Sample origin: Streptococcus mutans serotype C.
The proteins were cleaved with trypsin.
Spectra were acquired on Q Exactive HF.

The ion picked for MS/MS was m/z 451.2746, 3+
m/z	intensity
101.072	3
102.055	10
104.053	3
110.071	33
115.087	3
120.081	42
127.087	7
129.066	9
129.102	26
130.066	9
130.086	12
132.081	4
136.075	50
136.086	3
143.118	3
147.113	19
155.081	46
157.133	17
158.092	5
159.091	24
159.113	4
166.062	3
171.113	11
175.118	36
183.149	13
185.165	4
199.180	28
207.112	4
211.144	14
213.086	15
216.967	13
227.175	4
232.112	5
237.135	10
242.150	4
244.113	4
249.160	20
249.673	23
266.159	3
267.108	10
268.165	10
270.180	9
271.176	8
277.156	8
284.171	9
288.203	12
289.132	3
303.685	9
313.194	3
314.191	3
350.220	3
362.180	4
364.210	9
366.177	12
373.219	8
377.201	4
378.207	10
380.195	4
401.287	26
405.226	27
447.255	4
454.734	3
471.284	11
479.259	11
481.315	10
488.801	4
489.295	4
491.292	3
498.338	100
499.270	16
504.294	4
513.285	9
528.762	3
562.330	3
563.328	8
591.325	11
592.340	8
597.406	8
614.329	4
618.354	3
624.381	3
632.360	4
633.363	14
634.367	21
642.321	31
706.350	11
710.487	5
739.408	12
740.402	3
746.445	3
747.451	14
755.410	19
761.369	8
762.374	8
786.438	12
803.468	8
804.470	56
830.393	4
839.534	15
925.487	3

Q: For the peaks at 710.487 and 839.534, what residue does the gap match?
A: gap=129.047; residue=glutamate (E); residue mass=129.043

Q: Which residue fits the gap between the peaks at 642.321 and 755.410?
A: The gap comes to 113.089. The residue that fits is leucine or isoleucine (L/I), residue mass 113.084.

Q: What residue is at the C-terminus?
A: It is arginine (R).

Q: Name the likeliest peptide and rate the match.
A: YIVHELVPLIR, probability 0.99

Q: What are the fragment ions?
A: 102.06 imm. E | 110.07 imm. H | 136.08 imm. Y | 158.09 y1-17 | 175.12 y1 | 249.16 a2 | 249.67 y4(2+) | 271.18 y2-17 | 277.16 b2 | 288.20 y2 | 350.22 IVH internal | 362.18 HEL-18 internal | 366.18 VHE internal | 378.21 b6(2+) | 380.20 HEL internal | 401.29 y3 | 479.26 IVHE internal | 481.32 y4-17 | 488.80 y8(2+) | 498.34 y4 | 513.29 b4 | 597.41 y5 | 614.33 a5 | 642.32 b5 | 710.49 y6 | 755.41 b6 | 839.53 y7
Probable co-eluting peptide: RVGWFDSVVMR, charge 3, m/z 451.24; its peaks: 405.23 y3 | 504.29 y4 | 591.33 y5 | 706.35 y6 | 761.37 b6